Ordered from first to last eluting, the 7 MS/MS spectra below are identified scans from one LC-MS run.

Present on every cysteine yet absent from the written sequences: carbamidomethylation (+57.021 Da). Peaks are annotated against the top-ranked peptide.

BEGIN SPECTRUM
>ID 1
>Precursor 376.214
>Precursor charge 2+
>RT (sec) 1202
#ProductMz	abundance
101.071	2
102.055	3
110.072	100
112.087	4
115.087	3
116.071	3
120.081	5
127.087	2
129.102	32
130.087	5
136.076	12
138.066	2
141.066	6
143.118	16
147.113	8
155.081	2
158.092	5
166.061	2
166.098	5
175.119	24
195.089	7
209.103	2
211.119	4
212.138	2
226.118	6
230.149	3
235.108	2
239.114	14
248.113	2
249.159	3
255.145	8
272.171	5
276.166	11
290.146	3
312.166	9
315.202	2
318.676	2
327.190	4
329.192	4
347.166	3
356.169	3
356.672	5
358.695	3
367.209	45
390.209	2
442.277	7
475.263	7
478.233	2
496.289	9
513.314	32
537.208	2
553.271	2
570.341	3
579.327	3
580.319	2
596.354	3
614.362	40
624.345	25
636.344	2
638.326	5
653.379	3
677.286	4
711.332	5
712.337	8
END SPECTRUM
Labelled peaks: 175.119 y1+ | 272.171 y2+ | 329.192 y3+ | 442.277 y4+ | 513.314 y5+ | 614.362 y6+ | 239.114 b2+ | 158.092 y1-NH3+ | 255.145 y2-NH3+ | 312.166 y3-NH3+ | 496.289 y5-NH3+ | 596.354 y6-H2O+ | 211.119 a2+ | 367.209 precursor-H2O++ | 127.087 internal GP-CO | 155.081 internal GP | 110.072 imm. H | 112.087 imm. R-NH3
Possible sequences:
1) HTALGPR	99%
Bond coverage: 6 of 6
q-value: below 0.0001
Precursor neutral mass: 750.413 Da
Residues the ladder does not order: none

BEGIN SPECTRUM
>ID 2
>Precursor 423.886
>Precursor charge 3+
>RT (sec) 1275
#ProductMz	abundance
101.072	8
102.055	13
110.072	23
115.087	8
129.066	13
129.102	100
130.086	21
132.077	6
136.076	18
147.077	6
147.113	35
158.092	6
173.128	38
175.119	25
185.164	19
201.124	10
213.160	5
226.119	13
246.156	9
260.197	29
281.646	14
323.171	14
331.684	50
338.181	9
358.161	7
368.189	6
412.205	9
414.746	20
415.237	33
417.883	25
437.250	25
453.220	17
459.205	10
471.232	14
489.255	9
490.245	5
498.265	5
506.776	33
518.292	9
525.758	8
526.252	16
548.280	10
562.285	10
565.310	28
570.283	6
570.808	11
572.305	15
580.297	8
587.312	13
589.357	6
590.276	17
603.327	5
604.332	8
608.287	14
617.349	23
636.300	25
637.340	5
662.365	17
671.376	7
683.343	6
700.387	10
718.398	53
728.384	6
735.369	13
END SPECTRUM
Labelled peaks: 175.119 y1+ | 338.181 y2+ | 437.250 y3+ | 565.310 y4+ | 662.365 y5+ | 331.684 y5++ | 506.776 y8++ | 570.808 y9++ | 471.232 b4+ | 608.287 b5+ | 158.092 y1-NH3+ | 323.171 y5-NH3++ | 498.265 y8-NH3++ | 562.285 y9-NH3++ | 453.220 b4-H2O+ | 590.276 b5-H2O+ | 102.055 a1+ | 580.297 a5+ | 417.883 precursor-H2O+++ | 101.072 imm. Q | 110.072 imm. H | 136.076 imm. Y
Possible sequences:
1) EQGRHPQVYR	99%
Bond coverage: 8 of 9
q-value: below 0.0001
Precursor neutral mass: 1268.636 Da
Residues the ladder does not order: G3-R4

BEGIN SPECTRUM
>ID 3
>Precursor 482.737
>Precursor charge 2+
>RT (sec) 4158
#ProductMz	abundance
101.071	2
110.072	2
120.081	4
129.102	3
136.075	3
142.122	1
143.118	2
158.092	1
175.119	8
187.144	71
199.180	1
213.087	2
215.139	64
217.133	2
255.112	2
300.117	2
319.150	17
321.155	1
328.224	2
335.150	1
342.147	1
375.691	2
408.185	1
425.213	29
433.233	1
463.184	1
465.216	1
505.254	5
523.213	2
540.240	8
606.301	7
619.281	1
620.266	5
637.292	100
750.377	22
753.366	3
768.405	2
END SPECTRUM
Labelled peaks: 175.119 y1+ | 335.150 y2+ | 505.254 y4+ | 606.301 y5+ | 753.366 y6+ | 158.092 y1-NH3+ | 342.147 b3-NH3+ | 120.081 imm. F
Possible sequences:
1) NPFTGLCR	90%
Bond coverage: 5 of 7
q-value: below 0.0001
Precursor neutral mass: 963.459 Da
Residues the ladder does not order: N1-P2, G5-L6
Probable second peptide in the scan: TLIPDSYR, charge 2, m/z 482.76; its peaks: 215.139 b2+ | 328.224 b3+ | 425.213 y3+ | 540.240 y4+ | 637.292 y5+ | 750.377 y6+

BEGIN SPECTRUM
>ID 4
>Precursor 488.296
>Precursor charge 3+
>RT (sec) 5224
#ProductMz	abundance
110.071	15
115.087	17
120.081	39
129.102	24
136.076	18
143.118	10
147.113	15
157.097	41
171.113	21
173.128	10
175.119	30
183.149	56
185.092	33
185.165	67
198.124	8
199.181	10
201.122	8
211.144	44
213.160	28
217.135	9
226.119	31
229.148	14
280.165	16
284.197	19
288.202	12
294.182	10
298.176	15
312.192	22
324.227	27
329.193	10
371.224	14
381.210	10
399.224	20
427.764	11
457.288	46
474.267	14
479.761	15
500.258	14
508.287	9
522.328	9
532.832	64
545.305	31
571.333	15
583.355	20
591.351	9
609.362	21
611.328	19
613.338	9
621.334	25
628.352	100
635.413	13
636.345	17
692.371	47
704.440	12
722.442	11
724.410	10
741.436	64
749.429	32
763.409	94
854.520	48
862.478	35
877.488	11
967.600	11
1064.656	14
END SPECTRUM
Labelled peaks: 147.113 y1+ | 457.288 y4+ | 229.148 y4++ | 571.333 y5+ | 628.352 y6+ | 741.436 y7+ | 371.224 y7++ | 854.520 y8+ | 427.764 y8++ | 967.600 y9+ | 1064.656 y10+ | 532.832 y10++ | 583.355 y11++ | 185.092 b2+ | 298.176 b3+ | 399.224 b4+ | 609.362 b6+ | 722.442 b7+ | 129.102 y1-H2O+ | 611.328 y6-NH3+ | 724.410 y7-NH3+ | 280.165 b3-H2O+ | 381.210 b4-H2O+ | 591.351 b6-H2O+ | 704.440 b7-H2O+ | 157.097 a2+ | 143.118 internal LG-CO | 171.113 internal LG | 183.149 internal PL-CO | 211.144 internal PL | 284.197 internal LLG | 294.182 internal PLT-H2O | 312.192 internal PLT | 324.227 internal PIL | 522.328 internal PLTPI | 635.413 internal PLTPIL
Possible sequences:
1) SPLTPILLGNPGRK	99%
Bond coverage: 10 of 13
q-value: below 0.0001
Precursor neutral mass: 1461.866 Da
Residues the ladder does not order: S1-P2, P11-R13

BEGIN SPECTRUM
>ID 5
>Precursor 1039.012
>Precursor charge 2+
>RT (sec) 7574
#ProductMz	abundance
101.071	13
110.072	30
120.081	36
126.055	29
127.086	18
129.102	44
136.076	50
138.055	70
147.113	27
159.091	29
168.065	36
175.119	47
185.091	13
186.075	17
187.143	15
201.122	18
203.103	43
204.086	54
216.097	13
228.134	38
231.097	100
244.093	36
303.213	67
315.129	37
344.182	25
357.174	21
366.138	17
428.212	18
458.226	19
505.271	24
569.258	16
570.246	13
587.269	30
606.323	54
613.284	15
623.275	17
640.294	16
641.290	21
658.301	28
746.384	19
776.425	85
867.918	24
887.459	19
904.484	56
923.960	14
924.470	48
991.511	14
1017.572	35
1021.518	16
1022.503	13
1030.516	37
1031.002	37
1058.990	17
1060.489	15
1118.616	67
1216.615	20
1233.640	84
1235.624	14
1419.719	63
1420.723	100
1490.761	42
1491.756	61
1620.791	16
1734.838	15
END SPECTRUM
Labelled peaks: 147.113 y1+ | 303.213 y2+ | 505.271 y4+ | 606.323 y5+ | 776.425 y7+ | 904.484 y8+ | 1017.572 y9+ | 1118.616 y10+ | 1233.640 y11+ | 1419.719 y12+ | 1490.761 y13+ | 923.960 y16++ | 231.097 b2+ | 344.182 b3+ | 458.226 b4+ | 587.269 b5+ | 658.301 b6+ | 129.102 y1-H2O+ | 887.459 y8-NH3+ | 1216.615 y11-NH3+ | 569.258 b5-H2O+ | 570.246 b5-NH3+ | 640.294 b6-H2O+ | 203.103 a2+ | 1030.516 precursor-NH3++ | 216.097 internal NE-CO | 228.134 internal LN | 244.093 internal NE | 315.129 internal NEA | 357.174 internal ELN | 428.212 internal LNEA | 101.071 imm. Q | 159.091 imm. W | 1420.723 y12+ M+1 | 1491.756 y13+ M+1
Possible sequences:
1) TELNEAWDTLQGLTSDRK	99%
Bond coverage: 14 of 17
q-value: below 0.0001
Precursor neutral mass: 2076.009 Da
Residues the ladder does not order: T1-E2, G12-L13, S15-D16

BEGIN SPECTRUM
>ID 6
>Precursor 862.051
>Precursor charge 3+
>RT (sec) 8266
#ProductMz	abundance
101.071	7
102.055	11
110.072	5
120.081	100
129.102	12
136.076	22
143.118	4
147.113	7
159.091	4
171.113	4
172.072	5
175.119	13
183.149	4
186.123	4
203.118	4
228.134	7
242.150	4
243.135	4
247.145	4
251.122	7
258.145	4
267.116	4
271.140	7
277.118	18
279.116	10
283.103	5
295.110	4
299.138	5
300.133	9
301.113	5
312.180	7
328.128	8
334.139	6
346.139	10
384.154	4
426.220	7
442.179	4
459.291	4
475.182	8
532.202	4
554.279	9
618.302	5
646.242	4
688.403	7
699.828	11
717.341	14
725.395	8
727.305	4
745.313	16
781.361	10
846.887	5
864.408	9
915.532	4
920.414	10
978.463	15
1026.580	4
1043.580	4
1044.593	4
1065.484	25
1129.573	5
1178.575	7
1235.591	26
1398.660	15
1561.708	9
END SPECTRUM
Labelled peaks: 175.119 y1+ | 312.180 y2+ | 426.220 y3+ | 554.279 y4+ | 717.341 y5+ | 864.408 y6+ | 978.463 y7+ | 1065.484 y8+ | 1178.575 y9+ | 1235.591 y10+ | 618.302 y10++ | 1398.660 y11+ | 699.828 y11++ | 1561.708 y12+ | 781.361 y12++ | 846.887 y13++ | 920.414 y14++ | 346.139 b3+ | 475.182 b4+ | 532.202 b5+ | 646.242 b6+ | 745.313 b7+ | 328.128 b3-H2O+ | 727.305 b7-H2O+ | 143.118 internal GL-CO | 171.113 internal GL | 172.072 internal GN | 247.145 internal VF | 251.122 internal FM-CO | 258.145 internal GLS | 267.116 internal MY-CO | 271.140 internal GNV | 277.118 internal FE | 279.116 internal FM | 283.103 internal EGN-H2O | 295.110 internal MY | 301.113 internal EGN | 334.139 internal FEG | 384.154 internal YYG | 442.179 internal FMY | 101.071 imm. Q | 102.055 imm. E | 110.072 imm. H | 120.081 imm. F | 136.076 imm. Y
Possible sequences:
1) [-17.0265]-QSFEGNVFMYYGLSNFYQNHR	99%
Bond coverage: 18 of 20
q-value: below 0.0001
Precursor neutral mass: 2583.131 Da
Residues the ladder does not order: Q1-F3

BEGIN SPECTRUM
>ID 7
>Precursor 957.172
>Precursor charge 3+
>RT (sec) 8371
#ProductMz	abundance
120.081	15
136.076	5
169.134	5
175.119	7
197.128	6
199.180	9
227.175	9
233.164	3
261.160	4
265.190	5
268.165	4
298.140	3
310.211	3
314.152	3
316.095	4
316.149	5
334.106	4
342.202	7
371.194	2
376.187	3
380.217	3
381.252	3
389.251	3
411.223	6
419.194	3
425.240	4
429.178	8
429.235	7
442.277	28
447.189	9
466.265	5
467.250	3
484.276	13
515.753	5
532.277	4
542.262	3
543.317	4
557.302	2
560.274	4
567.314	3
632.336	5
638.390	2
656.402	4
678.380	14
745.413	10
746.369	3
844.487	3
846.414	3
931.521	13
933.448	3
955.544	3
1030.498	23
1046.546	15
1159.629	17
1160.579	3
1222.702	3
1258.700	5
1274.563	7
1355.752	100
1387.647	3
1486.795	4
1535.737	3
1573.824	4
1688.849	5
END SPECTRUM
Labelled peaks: 175.119 y1+ | 442.277 y4+ | 557.302 y5+ | 846.414 y8+ | 933.448 y9+ | 1030.498 y10+ | 515.753 y10++ | 1274.563 y12+ | 1387.647 y13+ | 543.317 b6+ | 656.402 b7+ | 955.544 b10+ | 1222.702 b13+ | 638.390 b7-H2O+ | 268.165 internal PAV | 298.140 internal EPA | 376.187 internal FLD | 381.252 internal PAVI | 120.081 imm. F
Possible sequences:
1) LSTGIALIGEPAVIFLDEPSTGMDPVAR	90%
Bond coverage: 12 of 27
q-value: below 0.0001
Precursor neutral mass: 2868.494 Da
Residues the ladder does not order: L1-A6, I8-E10, P11-V13, I14-F15, D17-E18, T21-M23, P25-A27
Probable second peptide in the scan: ILDSMPVLDSVLNETLR, charge 2, m/z 958.01; its peaks: 227.175 b2+ | 342.202 b3+ | 389.251 y3+ | 429.235 b4+ | 560.274 b5+ | 632.336 y5+ | 844.487 y7+ | 931.521 y8+ | 1046.546 y9+ | 1159.629 y10+ | 1258.700 y11+ | 1355.752 y12+ | 1486.795 y13+ | 1573.824 y14+ | 1688.849 y15+

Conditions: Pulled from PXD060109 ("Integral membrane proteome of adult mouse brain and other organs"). Taxon: Mus musculus. Sample conditions: genotype: wild type; material: lung; extract: integral membrane fraction (carbonate-extracted); time: adult. Protein digestion was performed with trypsin.